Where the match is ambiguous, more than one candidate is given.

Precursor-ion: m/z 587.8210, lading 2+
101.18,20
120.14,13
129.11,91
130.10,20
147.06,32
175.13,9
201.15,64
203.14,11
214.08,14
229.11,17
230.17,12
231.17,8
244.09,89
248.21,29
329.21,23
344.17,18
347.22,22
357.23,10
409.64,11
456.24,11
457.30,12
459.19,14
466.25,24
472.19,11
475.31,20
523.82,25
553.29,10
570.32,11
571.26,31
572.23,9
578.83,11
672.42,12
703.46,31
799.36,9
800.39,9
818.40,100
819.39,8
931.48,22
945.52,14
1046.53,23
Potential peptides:
1. GADIDDLKVTK	very high, 99%
Elemental formula: C50H87N13O19
Matched intensity: 66%
Precursor neutral mass: 1173.627 Da
Peptide ends: one end was not made by the enzyme
Order not shown by the fragments: G1-A2, D6-L7
Interpreted peaks: 818.40: y7, 129.11: b2 or y1-H2O, 244.09: b3, 147.06: y1, 703.46: y6, 248.21: y2, 523.82: y9++, 466.25: y8++, 1046.53: y9, 329.21: a4 or y3-H2O, 931.48: y8, 347.22: y3, 101.18: a2, 475.31: y4, 457.30: y4-H2O or y8-H2O++, 578.83: prec-H2O++, 409.64: y7++, 472.19: b5, 357.23: b4, 819.39: y7 iso1

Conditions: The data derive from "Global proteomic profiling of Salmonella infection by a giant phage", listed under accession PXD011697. Sample from Salmonella phage SPN3US. Experimental condition: material: cells; medium: M9CA medium with glucose. Enzyme used for proteolysis: trypsin. For these measurements the instrument was Orbitrap Fusion Lumos. Fragment masses are of low resolution, good to about 0.5 m/z.